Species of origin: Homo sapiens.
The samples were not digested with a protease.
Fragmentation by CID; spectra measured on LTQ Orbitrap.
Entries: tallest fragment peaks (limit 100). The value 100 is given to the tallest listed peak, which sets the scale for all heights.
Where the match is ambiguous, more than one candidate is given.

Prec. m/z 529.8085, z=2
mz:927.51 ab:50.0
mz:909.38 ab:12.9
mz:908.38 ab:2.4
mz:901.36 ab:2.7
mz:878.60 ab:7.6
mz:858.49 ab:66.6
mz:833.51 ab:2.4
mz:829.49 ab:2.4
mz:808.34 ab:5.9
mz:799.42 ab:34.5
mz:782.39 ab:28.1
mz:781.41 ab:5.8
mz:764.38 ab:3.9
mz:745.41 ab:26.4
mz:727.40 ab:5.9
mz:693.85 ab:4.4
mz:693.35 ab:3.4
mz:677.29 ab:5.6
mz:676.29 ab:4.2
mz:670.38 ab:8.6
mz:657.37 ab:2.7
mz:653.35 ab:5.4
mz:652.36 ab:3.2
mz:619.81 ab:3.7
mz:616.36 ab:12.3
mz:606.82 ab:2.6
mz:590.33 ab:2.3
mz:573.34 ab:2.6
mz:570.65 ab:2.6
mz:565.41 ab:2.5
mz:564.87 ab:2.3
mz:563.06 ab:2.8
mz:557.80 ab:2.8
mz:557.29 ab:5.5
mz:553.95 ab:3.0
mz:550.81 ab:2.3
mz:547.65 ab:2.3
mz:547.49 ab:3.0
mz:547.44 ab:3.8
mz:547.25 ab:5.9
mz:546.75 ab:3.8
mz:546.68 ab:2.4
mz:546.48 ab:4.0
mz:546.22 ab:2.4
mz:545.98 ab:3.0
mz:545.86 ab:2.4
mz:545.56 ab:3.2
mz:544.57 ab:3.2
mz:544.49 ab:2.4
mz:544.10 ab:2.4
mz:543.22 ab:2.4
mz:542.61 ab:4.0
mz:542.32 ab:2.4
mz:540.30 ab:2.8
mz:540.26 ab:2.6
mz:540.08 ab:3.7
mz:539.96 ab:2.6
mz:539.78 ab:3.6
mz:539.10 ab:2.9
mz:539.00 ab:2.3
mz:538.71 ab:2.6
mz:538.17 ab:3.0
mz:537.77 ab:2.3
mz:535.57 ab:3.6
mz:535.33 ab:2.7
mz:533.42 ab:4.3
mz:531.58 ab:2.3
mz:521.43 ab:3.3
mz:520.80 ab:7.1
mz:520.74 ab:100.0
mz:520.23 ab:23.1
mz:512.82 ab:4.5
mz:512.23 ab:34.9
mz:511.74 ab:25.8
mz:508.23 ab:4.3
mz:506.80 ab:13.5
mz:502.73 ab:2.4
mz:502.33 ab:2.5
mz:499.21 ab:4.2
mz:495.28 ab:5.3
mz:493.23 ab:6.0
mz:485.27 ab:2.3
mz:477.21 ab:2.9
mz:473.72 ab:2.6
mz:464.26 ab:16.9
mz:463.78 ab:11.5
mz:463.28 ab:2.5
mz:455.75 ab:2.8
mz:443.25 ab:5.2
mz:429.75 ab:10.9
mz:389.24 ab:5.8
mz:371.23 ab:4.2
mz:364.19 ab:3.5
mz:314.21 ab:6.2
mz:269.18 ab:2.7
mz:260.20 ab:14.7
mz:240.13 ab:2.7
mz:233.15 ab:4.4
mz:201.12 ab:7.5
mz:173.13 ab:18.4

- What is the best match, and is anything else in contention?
  SLLENLEKI
Probability correct: 98%
Runners-up: n/a

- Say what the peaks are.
  858.49 = y7, 927.51 = b8, 799.42 = b7, 782.39 = b7-NH3, 745.41 = y6, 173.13 = a2, 464.26 = b8++, 260.20 = y2, 616.36 = y5, 429.75 = y7++, 670.38 = b6, 201.12 = b2, 520.80 = p-H2O++, 314.21 = b3, 727.40 = y6-H2O, 389.24 = y3, 781.41 = b7-H2O, 557.29 = b5, 653.35 = b6-NH3, 443.25 = b4, 371.23 = y3-H2O, 652.36 = b6-H2O, 455.75 = b8-NH3++, 540.26 = b5-NH3, 502.33 = y4, 485.27 = internal-NLEK

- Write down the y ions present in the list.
  y2, y3, y4, y5, y6 and y7.

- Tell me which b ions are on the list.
  b2, b3, b4, b5, b6, b7 and b8.